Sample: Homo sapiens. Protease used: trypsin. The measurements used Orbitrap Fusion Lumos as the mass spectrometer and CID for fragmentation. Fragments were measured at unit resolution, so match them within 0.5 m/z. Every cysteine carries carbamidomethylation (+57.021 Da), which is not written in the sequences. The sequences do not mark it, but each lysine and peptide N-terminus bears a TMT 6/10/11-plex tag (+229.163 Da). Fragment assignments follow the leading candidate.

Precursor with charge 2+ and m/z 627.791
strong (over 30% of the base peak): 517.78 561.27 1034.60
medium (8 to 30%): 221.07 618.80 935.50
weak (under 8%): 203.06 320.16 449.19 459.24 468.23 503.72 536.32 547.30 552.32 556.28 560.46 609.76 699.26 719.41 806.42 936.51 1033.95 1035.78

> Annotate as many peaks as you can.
{"1034.60": "b6", "935.50": "b5", "221.07": "y2", "618.80": "parent-H2O++", "719.41": "b3", "320.16": "y3", "806.42": "b4", "536.32": "y5", "1035.78": "b6 M+1", "203.06": "y2-H2O", "936.51": "b5 M+1", "556.28": "b2"}

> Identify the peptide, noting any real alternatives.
{"YYYSEVSD": "confident, 99%"}

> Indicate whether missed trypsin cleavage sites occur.
No site was missed.